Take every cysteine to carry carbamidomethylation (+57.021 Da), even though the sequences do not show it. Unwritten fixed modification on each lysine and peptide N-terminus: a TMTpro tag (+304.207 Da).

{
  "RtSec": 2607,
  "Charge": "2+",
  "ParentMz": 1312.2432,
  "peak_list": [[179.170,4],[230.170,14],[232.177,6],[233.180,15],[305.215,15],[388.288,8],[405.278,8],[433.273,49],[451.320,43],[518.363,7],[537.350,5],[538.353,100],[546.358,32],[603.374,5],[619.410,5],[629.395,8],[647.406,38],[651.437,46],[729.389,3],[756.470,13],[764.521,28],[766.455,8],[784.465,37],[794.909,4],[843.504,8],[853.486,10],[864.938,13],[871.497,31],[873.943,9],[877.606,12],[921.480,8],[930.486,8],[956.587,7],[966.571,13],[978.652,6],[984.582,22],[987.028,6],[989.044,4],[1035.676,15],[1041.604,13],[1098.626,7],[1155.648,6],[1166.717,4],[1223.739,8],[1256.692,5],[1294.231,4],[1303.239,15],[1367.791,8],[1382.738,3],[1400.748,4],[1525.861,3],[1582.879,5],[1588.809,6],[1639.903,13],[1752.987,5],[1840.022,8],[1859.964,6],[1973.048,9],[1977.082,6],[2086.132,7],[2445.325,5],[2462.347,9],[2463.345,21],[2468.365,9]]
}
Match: QLTHSLGGGTGSGMGTLLISK
Assignment confidence: 0.50
Competing matches: QLTHSLGGGTGSGMGTLLLSK (0.50)
The sequence fits with Ile and with Leu.
Peak assignments, taking the likeliest candidate: cleaved tag at 305.215 | a1 at 405.278 | b1 at 433.273 | y1 at 451.320 | a2 at 518.363 | y2 at 538.353 | b2 at 546.358 | a3 at 619.410 | b3-H2O at 629.395 | b3 at 647.406 | y3 at 651.437 | b13++ at 729.389 | a4 at 756.470 | y4 at 764.521 | b4-H2O at 766.455 | b4 at 784.465 | b14++ at 794.909 | a5 at 843.504 | b5-H2O at 853.486 | b16-H2O++ at 864.938 | b5 at 871.497 | b16++ at 873.943 | y5 at 877.606 | b17-H2O++ at 921.480 | b17++ at 930.486 | a6 at 956.587 | b6-H2O at 966.571 | y6 at 978.652 | b6 at 984.582 | b18++ at 987.028 | y18++ at 989.044 | y7 at 1035.676 | b7 at 1041.604 | b8 at 1098.626 | b9 at 1155.648 | y8 at 1166.717 | y9 at 1223.739 | b10 at 1256.692 | precursor-H2O++ at 1303.239 | y11 at 1367.791 | b12-H2O at 1382.738 | b12 at 1400.748 | y13 at 1525.861 | y14 at 1582.879 | b14 at 1588.809 | y15 at 1639.903 | y16 at 1752.987 | y17 at 1840.022 | b17 at 1859.964 | b18 at 1973.048 | y18 at 1977.082 | b19 at 2086.132

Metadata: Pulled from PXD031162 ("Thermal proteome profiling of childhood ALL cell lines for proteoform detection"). The specimen is from Homo sapiens. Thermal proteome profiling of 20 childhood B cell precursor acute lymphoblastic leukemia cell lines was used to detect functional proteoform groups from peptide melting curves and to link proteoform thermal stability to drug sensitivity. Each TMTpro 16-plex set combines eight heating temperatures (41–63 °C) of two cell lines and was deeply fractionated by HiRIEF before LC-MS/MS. Sample details: material: cells; health: childhood B cell precursor acute lymphoblastic leukemia; extract: soluble protein after heat treatment; fraction: 57. Proteins were digested with trypsin. The instrument was Q Exactive HF, and the fragmentation method was HCD.